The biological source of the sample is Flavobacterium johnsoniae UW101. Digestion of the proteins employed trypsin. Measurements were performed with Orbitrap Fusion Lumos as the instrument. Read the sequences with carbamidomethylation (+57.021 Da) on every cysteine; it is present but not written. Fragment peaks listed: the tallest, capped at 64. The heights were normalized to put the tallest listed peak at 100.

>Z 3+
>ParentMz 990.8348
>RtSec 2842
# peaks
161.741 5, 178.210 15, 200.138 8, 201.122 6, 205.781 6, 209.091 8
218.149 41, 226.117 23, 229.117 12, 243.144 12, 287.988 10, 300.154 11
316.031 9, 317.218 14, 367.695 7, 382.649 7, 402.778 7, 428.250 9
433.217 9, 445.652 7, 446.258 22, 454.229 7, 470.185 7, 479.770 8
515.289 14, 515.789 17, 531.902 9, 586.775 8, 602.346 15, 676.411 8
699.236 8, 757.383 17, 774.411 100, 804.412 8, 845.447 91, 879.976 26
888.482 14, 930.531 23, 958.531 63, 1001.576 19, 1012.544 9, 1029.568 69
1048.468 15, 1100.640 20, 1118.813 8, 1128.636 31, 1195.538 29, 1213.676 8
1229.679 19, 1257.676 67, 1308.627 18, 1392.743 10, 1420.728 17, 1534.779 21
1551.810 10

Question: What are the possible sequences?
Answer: RFEILDAIAVEYNKLFDESN[Deamidated]GVEVAK
Est. probability: 98%

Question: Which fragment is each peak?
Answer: [(200.138, "y(2)-H2O"), (201.122, "y(2)-NH3"), (218.149, "y(2)"), (229.117, "int LD"), (243.144, "int NK"), (300.154, "int LDA"), (317.218, "y(3)"), (428.250, "y(4)-H2O"), (433.217, "b(3)"), (446.258, "y(4)"), (479.770, "b(8)(2+)"), (515.289, "b(9)(2+)"), (515.789, "b(9)(2+)+i"), (602.346, "y(6)"), (757.383, "b(6)-NH3"), (774.411, "b(6)"), (804.412, "y(8)"), (845.447, "b(7)"), (879.976, "b(15)-NH3(2+)"), (888.482, "b(15)(2+)"), (930.531, "a(8)"), (958.531, "b(8)"), (1001.576, "a(9)"), (1012.544, "b(9)-NH3"), (1029.568, "b(9)"), (1048.468, "y(10)"), (1100.640, "a(10)"), (1128.636, "b(10)"), (1195.538, "y(11)"), (1229.679, "a(11)"), (1257.676, "b(11)"), (1308.627, "y(12)"), (1392.743, "a(12)"), (1420.728, "b(12)"), (1534.779, "b(13)")]

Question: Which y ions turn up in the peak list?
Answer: y2, y3, y4, y6, y8, y10, y11 and y12.

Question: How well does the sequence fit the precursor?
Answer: theoretical_mz=990.8413; error=-6.6 ppm.